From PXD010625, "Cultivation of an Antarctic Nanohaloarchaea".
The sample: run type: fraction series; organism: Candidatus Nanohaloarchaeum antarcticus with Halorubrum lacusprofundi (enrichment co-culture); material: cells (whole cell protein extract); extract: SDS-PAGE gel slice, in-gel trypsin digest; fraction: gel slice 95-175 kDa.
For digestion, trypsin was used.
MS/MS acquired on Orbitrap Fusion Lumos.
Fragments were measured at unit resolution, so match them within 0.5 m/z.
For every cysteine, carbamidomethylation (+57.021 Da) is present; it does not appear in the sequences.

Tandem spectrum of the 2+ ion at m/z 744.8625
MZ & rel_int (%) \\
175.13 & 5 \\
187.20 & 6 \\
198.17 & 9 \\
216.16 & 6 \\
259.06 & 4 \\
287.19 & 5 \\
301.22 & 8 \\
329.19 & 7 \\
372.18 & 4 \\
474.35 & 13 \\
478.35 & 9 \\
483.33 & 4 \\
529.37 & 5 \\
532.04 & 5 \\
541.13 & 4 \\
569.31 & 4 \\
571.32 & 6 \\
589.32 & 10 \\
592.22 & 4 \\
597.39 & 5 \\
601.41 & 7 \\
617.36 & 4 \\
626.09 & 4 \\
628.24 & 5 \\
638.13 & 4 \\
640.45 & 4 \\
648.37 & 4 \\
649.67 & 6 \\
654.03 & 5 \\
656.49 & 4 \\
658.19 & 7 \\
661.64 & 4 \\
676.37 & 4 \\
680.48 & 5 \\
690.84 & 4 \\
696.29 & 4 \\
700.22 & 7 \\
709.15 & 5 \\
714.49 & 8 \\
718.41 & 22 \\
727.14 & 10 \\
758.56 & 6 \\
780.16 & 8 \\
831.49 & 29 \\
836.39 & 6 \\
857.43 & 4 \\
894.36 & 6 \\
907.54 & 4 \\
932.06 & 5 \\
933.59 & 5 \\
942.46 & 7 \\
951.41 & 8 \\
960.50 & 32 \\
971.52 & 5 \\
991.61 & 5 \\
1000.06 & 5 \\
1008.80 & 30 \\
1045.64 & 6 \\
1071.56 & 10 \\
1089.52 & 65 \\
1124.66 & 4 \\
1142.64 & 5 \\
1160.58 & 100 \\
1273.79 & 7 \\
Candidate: GSAIAEELEDAIDR
Est. probability: 0.99
PTMs: none
Monoisotopic mass: 1487.7104 Da
Mass error: +0.1 ppm
Matched intensity: 58%
Fragment matches:
  1160.58 y10
  1089.52 y9
  960.50 y8
  831.49 y7
  718.41 y6
  474.35 y4
  589.32 y5
  1071.56 y9-18
  198.17 b3-18
  301.22 a4
  1273.79 y11
  942.46 y8-18
  329.19 b4
  216.16 b3
  571.32 y5-18
  1142.64 y10-18
  529.37 b6
  175.13 y1
  640.45 b7-18
  372.18 a5